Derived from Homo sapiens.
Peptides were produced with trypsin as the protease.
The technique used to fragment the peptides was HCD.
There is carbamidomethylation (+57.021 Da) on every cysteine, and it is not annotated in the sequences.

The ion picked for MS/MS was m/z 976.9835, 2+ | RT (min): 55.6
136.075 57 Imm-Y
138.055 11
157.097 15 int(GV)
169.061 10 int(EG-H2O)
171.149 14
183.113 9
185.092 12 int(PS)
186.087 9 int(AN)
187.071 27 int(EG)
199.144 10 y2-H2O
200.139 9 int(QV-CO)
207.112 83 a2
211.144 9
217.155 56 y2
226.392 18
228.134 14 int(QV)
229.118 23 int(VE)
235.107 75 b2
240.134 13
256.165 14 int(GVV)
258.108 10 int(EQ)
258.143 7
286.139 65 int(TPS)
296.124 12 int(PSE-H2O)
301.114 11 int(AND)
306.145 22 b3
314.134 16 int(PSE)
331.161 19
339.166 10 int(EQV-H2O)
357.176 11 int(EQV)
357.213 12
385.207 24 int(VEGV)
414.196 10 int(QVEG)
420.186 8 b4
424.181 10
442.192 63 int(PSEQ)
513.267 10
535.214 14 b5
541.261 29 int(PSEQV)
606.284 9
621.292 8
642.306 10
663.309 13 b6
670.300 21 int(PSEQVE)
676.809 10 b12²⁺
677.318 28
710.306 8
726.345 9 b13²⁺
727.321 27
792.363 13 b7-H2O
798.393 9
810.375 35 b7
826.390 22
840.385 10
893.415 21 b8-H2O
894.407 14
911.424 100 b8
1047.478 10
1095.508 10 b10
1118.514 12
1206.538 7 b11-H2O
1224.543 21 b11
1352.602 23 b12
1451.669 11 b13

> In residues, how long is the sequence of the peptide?
18 residues.

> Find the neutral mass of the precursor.
A neutral mass of 1951.952 Da follows from (m/z − 1.00728) × 2.

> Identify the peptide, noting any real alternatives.
* AYANDKFTPSEQVEGVVV | 99%

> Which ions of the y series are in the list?
y2.

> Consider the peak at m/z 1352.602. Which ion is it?
The peak at m/z 1352.602 is the ion b12, which here means the first 12 residues (AYANDKFTPSEQ), charge 1+.

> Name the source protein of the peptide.
Cartilage intermediate layer protein 2 (CILP2, Q8IUL8), residues 743 to 760.

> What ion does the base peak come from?
The ion observed at m/z 911.424 is b8. It represents the first 8 residues (AYANDKFT), charge 1+.